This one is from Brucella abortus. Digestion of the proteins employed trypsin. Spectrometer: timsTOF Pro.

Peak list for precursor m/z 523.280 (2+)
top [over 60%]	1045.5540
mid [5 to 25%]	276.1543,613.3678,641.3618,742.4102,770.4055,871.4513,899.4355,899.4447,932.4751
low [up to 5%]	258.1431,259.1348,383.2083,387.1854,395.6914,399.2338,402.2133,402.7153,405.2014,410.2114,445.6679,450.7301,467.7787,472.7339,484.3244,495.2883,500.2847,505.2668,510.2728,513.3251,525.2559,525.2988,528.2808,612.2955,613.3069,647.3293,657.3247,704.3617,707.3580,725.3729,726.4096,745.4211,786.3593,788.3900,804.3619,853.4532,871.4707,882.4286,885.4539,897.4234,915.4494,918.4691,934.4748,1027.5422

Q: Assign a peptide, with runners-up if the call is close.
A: IERLEEEK [near certain]

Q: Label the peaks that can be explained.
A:
- y2-H2O, 258.1431
- y2, 276.1543
- y3-H2O, 387.1854
- b3, 399.2338
- y6²⁺, 402.2133
- y6²⁺ 13C, 402.7153
- y3, 405.2014
- b4-NH3, 495.2883
- int ERLE, 528.2808
- a5, 613.3678
- b5, 641.3618
- y5, 647.3293
- a6, 742.4102
- b6, 770.4055
- a7, 871.4513
- b7-NH3, 882.4286
- b7, 899.4447
- y7-NH3, 915.4494
- y7, 932.4751
- parent, 1045.5540

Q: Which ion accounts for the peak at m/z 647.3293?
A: The peak at m/z 647.3293 belongs to y5, i.e. the last 5 residues (LEEEK), charge 1+.

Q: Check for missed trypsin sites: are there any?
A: The peptide has 1, after R3.